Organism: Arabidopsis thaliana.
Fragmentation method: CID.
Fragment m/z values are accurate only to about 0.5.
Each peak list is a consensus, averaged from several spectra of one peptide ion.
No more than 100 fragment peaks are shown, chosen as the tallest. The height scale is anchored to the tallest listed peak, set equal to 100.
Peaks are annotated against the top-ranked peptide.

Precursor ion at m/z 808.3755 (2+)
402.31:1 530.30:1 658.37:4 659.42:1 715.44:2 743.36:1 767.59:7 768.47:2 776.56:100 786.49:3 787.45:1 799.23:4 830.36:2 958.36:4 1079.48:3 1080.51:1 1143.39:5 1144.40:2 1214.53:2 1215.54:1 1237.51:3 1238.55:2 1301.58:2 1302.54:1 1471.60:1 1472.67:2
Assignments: 743.36 (y6) | 830.36 (y7 +S) | 958.36 (y9 +GA) | 1143.39 (y11 +GQ) | 1301.58 (y13 +SA) | 402.31 (b3 +(itraq4)-GIS) | 530.30 (b5 +AG) | 658.37 (b6 +Q) | 715.44 (b7 +G) | 786.49 (b8 +A) | 1237.51 (b12) | 659.42 (b6 isotope) | 787.45 (b8 isotope) | 1144.40 (y11 isotope) | 1238.55 (b12 isotope) | 1302.54 (y13 isotope)
Possible peptides:
* (itraq4)-GISAGQGASC(cam)GFGM(ox)R (prob. 99%)
Mods: an iTRAQ 4-plex tag on the N-terminus, carbamidomethylation on C10 and oxidation on M14; Chemical formula: C62[13C]3H106N21[15N]O22S2; Calculated monoisotopic mass: 1614.7364 Da; Backbone bonds with an ion: 9 of 14; Protein: Large ribosomal subunit protein uL15c (RPL15, P25873); Residues: 102-116; Residues whose order the peaks leave open: G1-I2, C10-F12, G13-R15